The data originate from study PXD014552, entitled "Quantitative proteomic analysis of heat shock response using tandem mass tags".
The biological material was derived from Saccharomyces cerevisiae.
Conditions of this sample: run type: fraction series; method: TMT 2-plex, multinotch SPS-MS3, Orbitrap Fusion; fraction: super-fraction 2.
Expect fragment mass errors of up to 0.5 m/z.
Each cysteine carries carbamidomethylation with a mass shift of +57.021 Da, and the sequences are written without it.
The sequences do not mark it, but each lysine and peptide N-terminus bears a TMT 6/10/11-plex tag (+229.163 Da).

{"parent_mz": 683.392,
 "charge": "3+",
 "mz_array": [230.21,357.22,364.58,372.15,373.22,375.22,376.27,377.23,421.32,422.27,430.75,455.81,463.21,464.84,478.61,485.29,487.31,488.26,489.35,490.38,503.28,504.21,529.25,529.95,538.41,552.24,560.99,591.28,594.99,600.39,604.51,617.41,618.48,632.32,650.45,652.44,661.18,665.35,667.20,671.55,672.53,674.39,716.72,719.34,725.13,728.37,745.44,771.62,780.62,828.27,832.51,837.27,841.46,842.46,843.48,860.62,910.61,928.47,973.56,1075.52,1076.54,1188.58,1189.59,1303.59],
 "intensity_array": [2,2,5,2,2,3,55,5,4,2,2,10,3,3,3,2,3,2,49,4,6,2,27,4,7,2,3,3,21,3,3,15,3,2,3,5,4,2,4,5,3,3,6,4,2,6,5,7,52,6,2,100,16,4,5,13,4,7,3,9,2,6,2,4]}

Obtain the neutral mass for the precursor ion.
Take the m/z, subtract 1.00728, multiply what remains by 3, and you get 2047.154 Da.

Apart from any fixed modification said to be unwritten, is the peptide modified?
Negative.

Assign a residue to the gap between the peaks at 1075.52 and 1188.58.
Subtraction gives 113.06, which matches the residue mass of leucine or isoleucine (L/I) (113.08).

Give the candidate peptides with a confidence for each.
LCPQISFLDQQLK
Reliability: confident, 99%

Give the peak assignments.
373.22 y4 2+ | 376.27 y1 | 377.23 y1 M+1 | 455.81 b6-H2O 2+ | 464.84 b6 2+ | 485.29 b2-H2O | 487.31 y6 2+ | 489.35 y2 | 490.38 y2 M+1 | 503.28 b2 | 504.21 b2 M+1 | 529.25 b7-H2O 2+ | 538.41 b7 2+ | 560.99 y7 2+ | 594.99 b8 2+ | 604.51 y8 2+ | 617.41 y3 | 618.48 y3 M+1 | 728.37 b4 | 745.44 y4 | 780.62 b11 2+ | 837.27 b12 2+ | 841.46 b5 | 843.48 y5-NH3 | 860.62 y5 | 928.47 b6 | 973.56 y6 | 1075.52 b7 | 1076.54 b7 M+1 | 1188.58 b8 | 1189.59 b8 M+1 | 1303.59 b9